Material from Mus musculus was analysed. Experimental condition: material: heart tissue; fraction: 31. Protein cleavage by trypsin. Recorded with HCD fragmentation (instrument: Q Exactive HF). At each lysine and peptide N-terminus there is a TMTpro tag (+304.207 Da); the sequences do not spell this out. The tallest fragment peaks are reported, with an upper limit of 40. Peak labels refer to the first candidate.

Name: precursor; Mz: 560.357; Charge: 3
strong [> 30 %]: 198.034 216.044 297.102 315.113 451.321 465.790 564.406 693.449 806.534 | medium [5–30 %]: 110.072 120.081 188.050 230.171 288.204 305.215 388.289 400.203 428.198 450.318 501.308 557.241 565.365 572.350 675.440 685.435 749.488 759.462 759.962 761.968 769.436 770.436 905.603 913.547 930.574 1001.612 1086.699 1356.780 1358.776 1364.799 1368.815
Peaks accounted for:
y1	451.321
y2	565.365
y4	749.488
b5	930.574
b5^2+	465.790
b6	1001.612
b6^2+	501.308
b2-17	572.350
b3-17	685.435
b5-17	913.547
cleaved tag	305.215
Hits: {"RQIIDAINK": "99%"}
PTMs: only the fixed ones | Molecular formula: C62[13C]14H133N17[15N]4O20 | Explained intensity: 26% | Cleavages seen: 4 of 8 | Protein: Collagen alpha-3(VI) chain (Col6a3, E9PWQ3) | Taxon: Mus musculus | Order not fixed by the main ion series: R1-D5